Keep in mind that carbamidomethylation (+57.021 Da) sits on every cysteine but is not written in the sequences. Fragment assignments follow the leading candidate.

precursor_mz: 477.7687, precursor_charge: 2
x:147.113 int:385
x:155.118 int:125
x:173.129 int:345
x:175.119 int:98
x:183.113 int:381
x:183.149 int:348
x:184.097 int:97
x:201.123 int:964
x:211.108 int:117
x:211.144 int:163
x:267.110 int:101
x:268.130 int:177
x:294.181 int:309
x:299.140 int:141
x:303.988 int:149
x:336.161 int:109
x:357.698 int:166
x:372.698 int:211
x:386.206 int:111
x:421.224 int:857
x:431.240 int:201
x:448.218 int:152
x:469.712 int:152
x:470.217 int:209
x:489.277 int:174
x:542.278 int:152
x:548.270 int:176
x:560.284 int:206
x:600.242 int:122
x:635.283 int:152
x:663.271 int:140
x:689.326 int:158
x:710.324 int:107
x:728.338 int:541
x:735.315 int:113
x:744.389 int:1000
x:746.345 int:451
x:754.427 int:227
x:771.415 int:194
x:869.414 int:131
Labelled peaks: 147.113: y(1), 183.149: a(2), 201.123: y(2)-NH3, 211.144: b(2), 294.181: internal PPV, 372.698: y(8)++, 421.224: y(9)++, 548.270: y(6), 744.389: y(8)
Sequence: LPPVGADSAK
Conf.: 0.90
PTMs: none | Molecular formula: C42H71N11O14 | Theoretical neutral mass: 953.5182 Da | Mass error: +4.9 ppm | Backbone bonds with an ion: 4 of 9 | Protein: Elongin-A (ELOA, F6R5L6) | Protein positions: 489-498 | Species: Bos taurus | Observed mass: 953.523 Da | Order taken from the database: P3-V4, G5-A9

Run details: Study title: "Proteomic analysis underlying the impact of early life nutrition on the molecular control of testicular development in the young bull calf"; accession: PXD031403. The sample analysed here came from Bos taurus. The sample: material: testes parenchyma. Proteolysis was carried out with trypsin. MS instrument: Q Exactive | fragmentation: HCD.